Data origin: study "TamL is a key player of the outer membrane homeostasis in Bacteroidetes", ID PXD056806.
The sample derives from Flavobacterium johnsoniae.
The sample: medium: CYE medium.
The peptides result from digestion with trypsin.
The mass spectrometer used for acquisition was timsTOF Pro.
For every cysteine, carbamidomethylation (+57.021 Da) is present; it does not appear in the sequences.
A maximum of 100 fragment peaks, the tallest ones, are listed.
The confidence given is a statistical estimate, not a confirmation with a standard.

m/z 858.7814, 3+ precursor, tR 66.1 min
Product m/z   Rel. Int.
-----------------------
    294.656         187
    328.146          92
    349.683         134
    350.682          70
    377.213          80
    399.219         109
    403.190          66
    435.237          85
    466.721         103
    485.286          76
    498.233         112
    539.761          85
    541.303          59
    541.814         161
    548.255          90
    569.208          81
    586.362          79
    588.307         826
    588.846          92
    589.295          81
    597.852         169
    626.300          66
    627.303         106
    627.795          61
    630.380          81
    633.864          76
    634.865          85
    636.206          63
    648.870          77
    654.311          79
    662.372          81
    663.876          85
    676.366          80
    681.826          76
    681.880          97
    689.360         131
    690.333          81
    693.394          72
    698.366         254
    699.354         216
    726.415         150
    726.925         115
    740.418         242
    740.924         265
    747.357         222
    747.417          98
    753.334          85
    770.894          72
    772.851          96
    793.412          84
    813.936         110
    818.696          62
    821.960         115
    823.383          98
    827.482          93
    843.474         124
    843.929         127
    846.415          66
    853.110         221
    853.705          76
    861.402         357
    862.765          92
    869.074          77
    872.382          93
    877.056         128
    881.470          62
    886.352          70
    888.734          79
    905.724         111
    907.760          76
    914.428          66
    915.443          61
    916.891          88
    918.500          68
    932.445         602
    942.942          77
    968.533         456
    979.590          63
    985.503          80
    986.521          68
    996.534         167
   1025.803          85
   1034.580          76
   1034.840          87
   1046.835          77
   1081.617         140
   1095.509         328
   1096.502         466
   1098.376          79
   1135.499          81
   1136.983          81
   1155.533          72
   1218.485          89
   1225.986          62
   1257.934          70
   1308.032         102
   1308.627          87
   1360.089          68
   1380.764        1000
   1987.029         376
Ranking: {"RNTLVNGGGVILEGVYADGTPNTTR": 0.99}
Molecular formula: C109H180N34O38 | Error: +1.0 ppm | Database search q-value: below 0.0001 | Source protein: SusC-like TonB-dependent receptor (Fjoh_0403, A5FMY7) | Protein's organism: Flavobacterium johnsoniae | Residues whose order the peaks leave open: R1-L4, V5-G9, D18-G19, P21-N22, T23-R25
Ion assignments: 294.656 = y5^2 | 377.213 = y3 | 435.237 = b9^2 | 466.721 = y9^2 | 485.286 = b4 | 541.303 = b11^2 | 548.255 = y10^2 | 588.307 = y5 | 588.846 = b12-H2O^2 | 597.852 = b12^2 | 626.300 = y12^2 | 662.372 = b13^2 | 681.826 = y13-H2O^2 | 681.880 = b14-H2O^2 | 689.360 = y6 | 740.418 = b15^2 | 740.924 = b15^2 M+1 | 747.357 = y14^2 | 821.960 = b16^2 | 853.110 = precursor-NH3^3 | 861.402 = y8 | 914.428 = y9-H2O | 932.445 = y9 | 968.533 = b10 | 985.503 = b20-NH3^2 | 1081.617 = b11 | 1095.509 = y10 | 1380.764 = b14 | 1987.029 = b20